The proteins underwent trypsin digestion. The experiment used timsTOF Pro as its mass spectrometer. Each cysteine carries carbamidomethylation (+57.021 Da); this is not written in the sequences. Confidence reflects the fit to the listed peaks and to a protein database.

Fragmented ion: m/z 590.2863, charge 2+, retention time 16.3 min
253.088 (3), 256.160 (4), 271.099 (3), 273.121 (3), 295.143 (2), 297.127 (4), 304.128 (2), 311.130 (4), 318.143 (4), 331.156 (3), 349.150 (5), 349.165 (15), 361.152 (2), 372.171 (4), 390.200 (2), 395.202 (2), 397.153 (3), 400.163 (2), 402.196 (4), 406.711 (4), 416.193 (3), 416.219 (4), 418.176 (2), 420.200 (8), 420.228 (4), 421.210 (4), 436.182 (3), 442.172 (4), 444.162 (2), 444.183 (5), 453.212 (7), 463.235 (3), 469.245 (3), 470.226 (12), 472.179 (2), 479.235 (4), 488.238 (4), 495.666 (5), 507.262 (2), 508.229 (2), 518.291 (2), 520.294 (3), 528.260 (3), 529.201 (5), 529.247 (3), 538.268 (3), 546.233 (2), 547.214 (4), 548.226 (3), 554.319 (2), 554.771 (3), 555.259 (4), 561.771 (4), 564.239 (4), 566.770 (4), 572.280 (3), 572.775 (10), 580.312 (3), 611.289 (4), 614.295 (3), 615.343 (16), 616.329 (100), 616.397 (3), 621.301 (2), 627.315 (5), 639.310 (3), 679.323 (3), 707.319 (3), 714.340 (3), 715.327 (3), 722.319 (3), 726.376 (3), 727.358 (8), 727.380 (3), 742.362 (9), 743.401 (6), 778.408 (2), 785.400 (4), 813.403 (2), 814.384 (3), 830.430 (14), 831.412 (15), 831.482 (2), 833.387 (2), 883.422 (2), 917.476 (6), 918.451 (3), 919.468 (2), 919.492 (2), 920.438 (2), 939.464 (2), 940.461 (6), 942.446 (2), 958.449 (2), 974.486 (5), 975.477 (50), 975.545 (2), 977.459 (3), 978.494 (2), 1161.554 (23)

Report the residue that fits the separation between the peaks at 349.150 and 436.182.
The separation is 87.032, consistent with serine (S) at residue mass 87.032.

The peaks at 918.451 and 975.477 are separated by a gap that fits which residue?
The distance between the peaks is 57.026, which fits the residue mass of glycine (G), 57.021.

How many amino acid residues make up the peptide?
Residues: 12.

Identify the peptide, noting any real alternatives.
GFGSSQPVASN[+0.9840]K (98%)

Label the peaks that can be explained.
616.329 y6, 975.477 y10, 831.412 b9, 349.165 y3, 470.226 int. PVASN[+0.9840], 742.362 b8-H2O, 727.358 y7-NH3, 349.150 b4, 561.771 y11++, 416.219 y8++, 479.235 y10-H2O++, 564.239 b6, 402.196 y4-H2O, 488.238 y10++, 547.214 b6-NH3, 814.384 b9-NH3, 331.156 y3-H2O, 726.376 y7-H2O, 918.451 y9, 436.182 b5, 813.403 b9-H2O, 418.176 b5-H2O, 546.233 b6-H2O, 958.449 y10-NH3